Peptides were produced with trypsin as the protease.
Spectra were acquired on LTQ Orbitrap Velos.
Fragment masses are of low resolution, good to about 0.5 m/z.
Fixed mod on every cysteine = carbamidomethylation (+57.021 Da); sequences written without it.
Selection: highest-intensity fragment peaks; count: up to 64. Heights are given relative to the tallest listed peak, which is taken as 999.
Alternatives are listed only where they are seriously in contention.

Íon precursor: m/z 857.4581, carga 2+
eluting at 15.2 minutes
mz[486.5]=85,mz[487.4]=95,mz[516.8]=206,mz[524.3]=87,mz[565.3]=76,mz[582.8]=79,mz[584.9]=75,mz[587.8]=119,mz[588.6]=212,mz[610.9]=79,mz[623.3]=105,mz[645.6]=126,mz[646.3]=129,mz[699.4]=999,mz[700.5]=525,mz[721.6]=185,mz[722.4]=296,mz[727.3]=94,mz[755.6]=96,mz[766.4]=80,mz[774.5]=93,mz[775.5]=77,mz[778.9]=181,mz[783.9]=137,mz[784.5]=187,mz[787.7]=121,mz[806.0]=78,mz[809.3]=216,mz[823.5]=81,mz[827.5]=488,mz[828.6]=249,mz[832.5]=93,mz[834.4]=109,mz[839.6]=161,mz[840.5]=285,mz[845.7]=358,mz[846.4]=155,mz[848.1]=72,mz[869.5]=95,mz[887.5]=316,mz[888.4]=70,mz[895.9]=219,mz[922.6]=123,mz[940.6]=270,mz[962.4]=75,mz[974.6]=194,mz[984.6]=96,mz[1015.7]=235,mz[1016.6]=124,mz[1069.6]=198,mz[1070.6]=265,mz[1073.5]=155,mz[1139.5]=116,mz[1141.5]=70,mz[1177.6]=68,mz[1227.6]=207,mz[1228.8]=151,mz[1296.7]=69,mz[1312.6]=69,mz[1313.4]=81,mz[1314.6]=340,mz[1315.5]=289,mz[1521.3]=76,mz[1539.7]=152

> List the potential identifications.
SALKSSAEIQPAEQVR
Match confidence: 0.99
Alternative assignments: none close

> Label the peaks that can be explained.
b5 (487.4), b7 (645.6), y6 (699.4), y6+i (700.5), b8 (774.5), y7 (827.5), y7+i (828.6), b9-H2O (869.5), b9 (887.5), b9+i (888.4), y8-H2O (922.6), y8 (940.6), b10 (1015.7), b10+i (1016.6), y9 (1069.6), y11 (1227.6), y12-H2O (1296.7), b13 (1312.6), y12 (1314.6), y12+i (1315.5), b15 (1539.7)